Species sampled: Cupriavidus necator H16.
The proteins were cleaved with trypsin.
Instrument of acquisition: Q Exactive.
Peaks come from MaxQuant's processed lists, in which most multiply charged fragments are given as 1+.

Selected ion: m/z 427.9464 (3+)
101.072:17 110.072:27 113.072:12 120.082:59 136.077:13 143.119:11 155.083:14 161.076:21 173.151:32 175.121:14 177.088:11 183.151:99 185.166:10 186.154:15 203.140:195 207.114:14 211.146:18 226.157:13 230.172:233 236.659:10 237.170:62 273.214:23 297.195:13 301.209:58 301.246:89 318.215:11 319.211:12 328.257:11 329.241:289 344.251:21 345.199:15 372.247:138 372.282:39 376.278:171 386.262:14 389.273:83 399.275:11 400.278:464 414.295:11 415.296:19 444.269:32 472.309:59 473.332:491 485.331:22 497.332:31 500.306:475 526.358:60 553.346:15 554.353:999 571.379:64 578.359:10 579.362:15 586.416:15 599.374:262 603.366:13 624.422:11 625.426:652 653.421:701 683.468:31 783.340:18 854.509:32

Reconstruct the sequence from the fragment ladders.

Neutral mass 1280.817 Da (precursor m/z 427.9464, 3+).

Here is the y series, read from the C-terminus and starting from water plus a proton (19.018):
y1 376.278: +357.260 = K(+229.16)
y2 473.332: +97.054 = P
y3 586.416: +113.084 = L/I
y4 683.468: +97.052 = P
Subtract the last y ion from the whole peptide (MH+): 598.36 = residues left unassigned

The b ladder begins at 1.007 (a proton) and is read from the N-terminus:
b1 301.209: +300.202 = A with the terminal +229.16
b2 372.247: +71.038 = A
b3 500.306: +128.059 = Q
b4 599.374: +99.068 = V

matched_peptide = (tmt)-AAQVPLPK(tmt); calculated_mass = 1280.822 Da. These steps cannot tell L from I.

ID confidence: 0.99
Peak identities: [(376.28, "y1"), (473.33, "y2"), (237.17, "y2(2+)"), (586.42, "y3"), (683.47, "y4"), (301.21, "b1"), (372.25, "b2"), (500.31, "b3"), (599.37, "b4"), (273.21, "a1"), (344.25, "a2"), (472.31, "a3"), (571.38, "a4"), (101.07, "Imm-Q"), (230.17, "tag ion")]